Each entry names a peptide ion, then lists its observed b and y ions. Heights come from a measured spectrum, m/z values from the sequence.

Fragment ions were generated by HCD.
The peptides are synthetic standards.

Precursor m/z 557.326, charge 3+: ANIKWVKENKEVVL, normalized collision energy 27
{969.552, 1} (b8) / {958.557, 2} (y8) / {840.509, 2} (b7) / {830.462, 7} (y7) / {799.967, 3} (y13++) / {769.938, 90} (b13++) /
{742.945, 18} (y12++) / {720.404, 100} (b12++) / {712.414, 21} (b6) / {701.419, 5} (y6) / {686.403, 24} (y11++) / {670.870, 26} (b11++) /
{622.356, 12} (y10++) / {613.346, 9} (b5) / {606.348, 10} (b10++) / {587.376, 2} (y5) / {529.316, 3} (y9++) / {485.279, 6} (b8++) /
{479.782, 6} (y8++) / {427.266, 5} (b4) / {420.758, 1} (b7++) / {299.171, 12} (b3) / {231.170, 34} (y2) / {186.087, 40} (b2) /
{132.102, 64} (y1)

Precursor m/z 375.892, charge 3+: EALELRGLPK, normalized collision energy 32
{812.499, 15} (y7) / {498.814, 4} (y9++) / {463.295, 39} (y8++) / {414.271, 5} (y4) / {406.753, 77} (y7++) / {357.250, 1} (y3) /
{342.232, 57} (y6++) / {314.171, 1} (b3) / {285.690, 8} (y5++) / {244.166, 100} (y2) / {201.087, 3} (b2) / {147.113, 30} (y1)

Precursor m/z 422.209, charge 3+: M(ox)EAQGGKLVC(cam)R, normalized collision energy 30
{917.499, 4} (y8) / {789.440, 41} (y7) / {732.419, 10} (y6) / {675.397, 4} (y5) / {559.293, 19} (y10++) / {547.302, 100} (y4) /
{494.771, 51} (y9++) / {459.253, 14} (y8++) / {434.218, 94} (y3) / {395.224, 52} (y7++) / {366.713, 5} (y6++) / {338.202, 4} (y5++) /
{335.150, 52} (y2) / {277.085, 5} (b2) / {274.155, 6} (y4++) / {175.119, 36} (y1)

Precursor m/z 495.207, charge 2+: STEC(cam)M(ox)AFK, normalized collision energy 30
{902.375, 7} (y7) / {801.327, 100} (y6) / {672.284, 63} (y5) / {512.254, 16} (y4) / {451.691, 9} (y7++) / {365.218, 22} (y3) /
{294.181, 28} (y2) / {189.087, 44} (b2) / {147.113, 47} (y1)

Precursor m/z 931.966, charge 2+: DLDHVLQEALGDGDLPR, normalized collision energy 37
{1519.786, 1} (y14) / {1382.727, 24} (y13) / {1283.659, 67} (y12) / {1170.575, 28} (y11) / {1134.579, 3} (b10) / {1042.516, 22} (y10) /
{1021.495, 5} (b9) / {950.458, 6} (b8) / {913.474, 26} (y9) / {842.437, 14} (y8) / {821.415, 6} (b7) / {729.353, 17} (y7) /
{693.357, 14} (b6) / {672.331, 4} (y6) / {580.273, 43} (b5) / {557.304, 76} (y5) / {500.283, 1} (y4) / {481.204, 100} (b4) /
{385.256, 79} (y3) / {344.145, 3} (b3) / {272.172, 26} (y2) / {229.118, 5} (b2) / {175.119, 19} (y1)

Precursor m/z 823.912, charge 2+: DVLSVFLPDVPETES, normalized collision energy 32
{986.468, 6} (y9) / {873.384, 32} (y8) / {871.492, 2} (b8) / {774.440, 6} (b7) / {661.356, 16} (b6) / {562.235, 100} (y5) /
{514.287, 8} (b5) / {465.183, 2} (y4) / {415.219, 17} (b4) / {336.140, 13} (y3) / {328.187, 18} (b3) / {235.092, 3} (y2) /
{215.103, 34} (b2)

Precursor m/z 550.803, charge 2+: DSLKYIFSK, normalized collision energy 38
{785.456, 27} (y6) / {720.393, 19} (b6) / {657.361, 47} (y5) / {607.309, 24} (b5) / {494.297, 14} (y4) / {449.773, 8} (y7++) /
{444.245, 14} (b4) / {393.231, 10} (y6++) / {381.213, 46} (y3) / {234.145, 61} (y2) / {203.066, 16} (b2) / {147.113, 100} (y1)

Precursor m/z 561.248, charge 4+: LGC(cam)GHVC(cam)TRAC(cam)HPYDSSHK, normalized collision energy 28
{1272.539, 1} (b11) / {979.906, 4} (b17++) / {892.874, 5} (b15++) / {859.380, 4} (y14++) / {833.379, 11} (y7) / {809.846, 4} (y13++) /
{736.326, 11} (y6) / {710.300, 64} (y18+++) / {705.303, 100} (b12++) / {699.293, 8} (b18+++) / {691.293, 54} (y17+++) / {637.949, 26} (y16+++) /
{636.773, 8} (b11++) / {624.292, 3} (b6) / {618.942, 10} (y15+++) / {595.585, 8} (b15+++) / {573.263, 23} (y5) / {573.256, 23} (y14+++) /
{557.243, 71} (b14+++) / {540.233, 1} (y13+++) / {525.224, 4} (b5) / {521.240, 1} (b9++) / {470.538, 4} (b12+++) / {458.236, 7} (y4) /
{417.193, 79} (y7++) / {331.143, 6} (b3) / {284.172, 3} (y2) / {171.113, 8} (b2) / {147.113, 11} (y1)

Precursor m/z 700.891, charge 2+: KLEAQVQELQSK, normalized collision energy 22
{1272.679, 80} (y11) / {1254.669, 18} (b11) / {1167.637, 57} (b10) / {1159.595, 92} (y10) / {1039.578, 39} (b9) / {1030.553, 63} (y9) /
{959.516, 37} (y8) / {926.494, 46} (b8) / {831.457, 53} (y7) / {797.452, 21} (b7) / {732.389, 69} (y6) / {669.393, 61} (b6) /
{636.843, 57} (y11++) / {627.838, 19} (b11++) / {604.330, 38} (y5) / {580.301, 11} (y10++) / {570.325, 26} (b5) / {520.293, 6} (b9++) /
{475.287, 68} (y4) / {463.751, 8} (b8++) / {442.266, 34} (b4) / {371.229, 57} (b3) / {362.203, 48} (y3) / {242.186, 54} (b2) /
{234.145, 100} (y2) / {147.113, 30} (y1)

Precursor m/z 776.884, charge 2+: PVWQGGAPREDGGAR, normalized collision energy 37
{1378.650, 5} (b14) / {1193.570, 48} (b11) / {1078.543, 2} (b10) / {1042.502, 5} (y11) / {949.500, 2} (b9) / {857.422, 2} (y8) /
{728.358, 7} (y14++) / {696.346, 6} (b7) / {689.829, 1} (b14++) / {678.824, 29} (y13++) / {604.269, 5} (y6) / {585.784, 2} (y12++) /
{521.755, 6} (y11++) / {511.266, 6} (b4) / {493.244, 4} (y10++) / {475.226, 11} (y5) / {429.215, 3} (y8++) / {383.208, 13} (b3) /
{360.199, 100} (y4) / {197.128, 33} (b2) / {175.119, 27} (y1)